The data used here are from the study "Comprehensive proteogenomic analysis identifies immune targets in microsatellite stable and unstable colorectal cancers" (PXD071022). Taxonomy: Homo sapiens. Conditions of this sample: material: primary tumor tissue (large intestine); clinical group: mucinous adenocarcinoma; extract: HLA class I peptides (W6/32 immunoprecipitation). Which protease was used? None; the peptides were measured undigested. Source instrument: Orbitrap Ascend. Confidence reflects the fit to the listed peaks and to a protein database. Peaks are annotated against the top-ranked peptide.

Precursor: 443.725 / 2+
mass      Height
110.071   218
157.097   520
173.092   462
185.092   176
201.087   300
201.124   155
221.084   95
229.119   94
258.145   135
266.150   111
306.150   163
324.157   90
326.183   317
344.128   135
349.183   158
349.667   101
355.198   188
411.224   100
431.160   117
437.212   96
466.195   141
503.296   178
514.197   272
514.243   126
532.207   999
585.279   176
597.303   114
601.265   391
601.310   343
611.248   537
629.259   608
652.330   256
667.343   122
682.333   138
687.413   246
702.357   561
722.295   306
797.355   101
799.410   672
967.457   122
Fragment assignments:
  799.410 y7
  702.357 y6
  157.097 a2
  601.310 y5
  326.183 y3
  110.071 immonium H
  185.092 b2
  682.333 internal-PTFQHA
  258.145 a3
  514.243 internal-TFQH
  349.667 b6²⁺
  437.212 y4-NH3
Best candidate: SPTFQHAV
Estimated probability: 0.99
Modifications: none
Elemental formula: C40H59N11O12
Explained intensity: 34%
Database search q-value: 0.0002
From protein: Nuclear pore complex protein Nup205 (NUP205, Q92621)
Position in protein: 1772-1779
Observed mass: 885.435 Da